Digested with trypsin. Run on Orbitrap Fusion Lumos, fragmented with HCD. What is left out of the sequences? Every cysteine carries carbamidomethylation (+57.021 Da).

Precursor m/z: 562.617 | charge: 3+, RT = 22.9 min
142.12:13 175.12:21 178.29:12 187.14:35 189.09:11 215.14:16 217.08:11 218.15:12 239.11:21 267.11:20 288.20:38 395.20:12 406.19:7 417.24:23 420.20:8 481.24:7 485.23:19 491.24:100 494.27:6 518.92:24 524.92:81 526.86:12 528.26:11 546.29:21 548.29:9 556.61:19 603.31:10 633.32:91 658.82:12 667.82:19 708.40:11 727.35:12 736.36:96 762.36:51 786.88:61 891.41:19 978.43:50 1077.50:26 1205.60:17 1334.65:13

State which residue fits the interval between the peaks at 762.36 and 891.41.
Subtraction gives 129.05, which matches the residue mass of glutamate (E) (129.04).

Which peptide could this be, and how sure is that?
ITHEKVSEESEELR
ID confidence: 99%

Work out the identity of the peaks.
* 175.12 = y1
* 187.14 = a2
* 189.09 = int(SE-CO)
* 215.14 = b2
* 217.08 = int(SE)
* 239.11 = int(TH)
* 267.11 = int(HE)
* 288.20 = y2
* 395.20 = int(HEK)
* 417.24 = y3
* 481.24 = b4
* 491.24 = y12³⁺
* 494.27 = int(HEKV)
* 524.92 = y13³⁺
* 546.29 = y4
* 556.61 = precursor-H2O³⁺
* 603.31 = y10²⁺
* 633.32 = y5
* 658.82 = y11-H2O²⁺
* 667.82 = y11²⁺
* 708.40 = b6
* 727.35 = y12-H2O²⁺
* 736.36 = y12²⁺
* 762.36 = y6
* 786.88 = y13²⁺
* 891.41 = y7
* 978.43 = y8
* 1077.50 = y9
* 1205.60 = y10
* 1334.65 = y11